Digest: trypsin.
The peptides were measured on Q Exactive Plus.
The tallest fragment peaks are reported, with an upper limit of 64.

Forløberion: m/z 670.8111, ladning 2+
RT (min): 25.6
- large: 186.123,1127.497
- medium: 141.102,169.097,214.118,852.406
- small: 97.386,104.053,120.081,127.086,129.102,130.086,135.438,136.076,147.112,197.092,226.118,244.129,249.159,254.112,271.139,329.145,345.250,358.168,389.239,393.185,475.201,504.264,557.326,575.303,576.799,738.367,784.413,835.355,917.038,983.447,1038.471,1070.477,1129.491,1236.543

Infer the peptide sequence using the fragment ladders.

With a charge of 2+, the precursor at m/z 670.8111 amounts to 1339.608 Da as a neutral molecule.

For the y series, read from the C-terminus and start from water plus a proton (19.018):
y1 147.112: +128.094 = K
y3 389.239: +242.127 = a gap consistent with E + L/I, or K + N
y4 504.264: +115.025 = D
y5 575.303: +71.039 = A
y6 738.367: +163.064 = Y
y7 852.406: +114.039 = N
y8 983.447: +131.041 = M
y9 1070.477: +87.030 = S
y10 1127.497: +57.020 = G
From the last y ion to the whole peptide (MH+): 213.12 = a gap consistent with G + R, or N + V

Stepping through the b ions from the N-terminus, beginning from a proton (1.007):
b2 214.118: +213.111 = a gap consistent with G + R, or N + V
b3 271.139: +57.021 = G
b4 358.168: +87.029 = S

Together the steps give <213.111>GSMNYAD<242.127>K, with each open stretch written as its mass.

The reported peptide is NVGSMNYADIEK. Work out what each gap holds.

NV accounts for the 213.111 gap (calc. 213.111).
IE accounts for the 242.127 gap (calc. 242.127).
Its calculated mass is 1339.608 Da, and the precursor gives 1339.608.

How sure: 99%
Peak labels:
y1: 147.112
y3: 389.239
y4: 504.264
y5: 575.303
y6: 738.367
y7: 852.406
y8: 983.447
y9: 1070.477
y10: 1127.497
b2: 214.118
b3: 271.139
b4: 358.168
y1-H2O: 129.102
y1-NH3: 130.086
b2-NH3: 197.092
b3-NH3: 254.112
a2: 186.123
internal-VGS-H2O: 226.118
internal-VGS: 244.129
imm. M: 104.053
imm. Y: 136.076